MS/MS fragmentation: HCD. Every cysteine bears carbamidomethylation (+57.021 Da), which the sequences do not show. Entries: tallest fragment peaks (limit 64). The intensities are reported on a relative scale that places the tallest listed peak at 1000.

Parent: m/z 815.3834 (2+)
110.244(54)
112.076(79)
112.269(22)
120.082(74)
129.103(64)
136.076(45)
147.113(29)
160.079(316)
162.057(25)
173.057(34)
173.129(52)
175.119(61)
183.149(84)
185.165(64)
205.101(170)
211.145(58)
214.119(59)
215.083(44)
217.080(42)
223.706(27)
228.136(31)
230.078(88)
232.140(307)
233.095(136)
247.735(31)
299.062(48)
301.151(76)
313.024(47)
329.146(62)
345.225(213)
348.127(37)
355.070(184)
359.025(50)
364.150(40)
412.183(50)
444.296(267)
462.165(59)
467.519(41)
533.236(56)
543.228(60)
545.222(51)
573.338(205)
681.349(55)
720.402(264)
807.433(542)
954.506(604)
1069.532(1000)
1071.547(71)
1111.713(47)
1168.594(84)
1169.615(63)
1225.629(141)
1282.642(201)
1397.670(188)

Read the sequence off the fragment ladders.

A precursor at m/z 815.3834 with charge 2+ means a neutral mass of 1628.752 Da.

Series: y; read from: C-terminus; start: water plus a proton (19.018):
y1 175.119: +156.101 = R
y2 232.140: +57.021 = G
y3 345.225: +113.085 = L/I
y4 444.296: +99.071 = V
y5 573.338: +129.042 = E
y6 720.402: +147.064 = F
y7 807.433: +87.031 = S
y8 954.506: +147.073 = F
y9 1069.532: +115.026 = D
y10 1168.594: +99.062 = V
y11 1225.629: +57.035 = G
y12 1282.642: +57.013 = G
y13 1397.670: +115.028 = D
Whole peptide (MH+) minus the last y ion: 232.09 = a gap that fits M + T (order open)

From a start of one proton (1.007), the b ions read from the N-terminal end:
b2 233.095: +232.088 = a gap that fits M + T (order open)
b3 348.127: +115.032 = D
b? 462.165: +114.038 = tentatively N, or G + G

Result: [gap 232.088]DGGVDFSFEVLGR, incomplete where a mass is shown. I and L are not distinguished.

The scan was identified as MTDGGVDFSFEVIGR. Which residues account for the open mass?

MT accounts for the 232.088 gap (calc. 232.088).
Whole peptide: calculated 1628.750 Da, measured 1628.752.

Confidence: 0.99
Labelled peaks:
imm F: 120.082
int. DG: 173.057
y1: 175.119
a2: 205.101
int. GGV: 214.119
b2-H2O: 215.083
int. TD: 217.080
int. DGG: 230.078
y2: 232.140
b2: 233.095
int. DGGV: 329.146
y3: 345.225
b3: 348.127
int. SFE: 364.150
y4: 444.296
b5: 462.165
b6-H2O: 543.228
y5: 573.338
y6: 720.402
y7: 807.433
y8: 954.506
y9: 1069.532
y10: 1168.594
y11: 1225.629
y12: 1282.642
y13: 1397.670